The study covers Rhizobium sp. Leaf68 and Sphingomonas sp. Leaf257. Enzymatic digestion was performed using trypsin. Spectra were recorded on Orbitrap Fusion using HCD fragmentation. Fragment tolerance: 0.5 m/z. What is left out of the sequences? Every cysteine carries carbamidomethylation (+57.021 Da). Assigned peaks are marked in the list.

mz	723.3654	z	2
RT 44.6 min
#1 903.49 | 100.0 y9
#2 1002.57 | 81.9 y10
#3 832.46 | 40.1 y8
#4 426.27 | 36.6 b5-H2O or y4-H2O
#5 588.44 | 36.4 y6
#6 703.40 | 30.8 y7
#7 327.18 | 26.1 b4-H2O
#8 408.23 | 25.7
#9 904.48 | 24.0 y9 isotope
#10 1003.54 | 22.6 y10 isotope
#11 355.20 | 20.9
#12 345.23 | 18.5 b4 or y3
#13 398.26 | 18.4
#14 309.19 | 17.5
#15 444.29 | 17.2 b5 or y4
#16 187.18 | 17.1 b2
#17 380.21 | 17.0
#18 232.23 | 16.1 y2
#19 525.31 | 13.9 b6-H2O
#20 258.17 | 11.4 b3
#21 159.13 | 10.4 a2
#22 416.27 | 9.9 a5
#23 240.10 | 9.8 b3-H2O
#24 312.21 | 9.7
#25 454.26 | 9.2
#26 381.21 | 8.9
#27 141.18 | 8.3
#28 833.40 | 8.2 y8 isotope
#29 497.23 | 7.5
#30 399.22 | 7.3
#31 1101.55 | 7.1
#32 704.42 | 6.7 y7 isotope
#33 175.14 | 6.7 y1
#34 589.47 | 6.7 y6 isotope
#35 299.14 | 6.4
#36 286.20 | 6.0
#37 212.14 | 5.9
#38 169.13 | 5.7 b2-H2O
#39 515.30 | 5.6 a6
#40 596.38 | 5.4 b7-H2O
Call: EGASVVAEDGSVIGR
Match confidence: very high
PTMs: none
Formula: C59H100N18O24
Monoisotopic mass: 1444.7158 Da
Mass error: +0.3 ppm
Cleavages seen: 9 of 14
Stretches of unproven order: E1-G2, S4-V5, G10-I13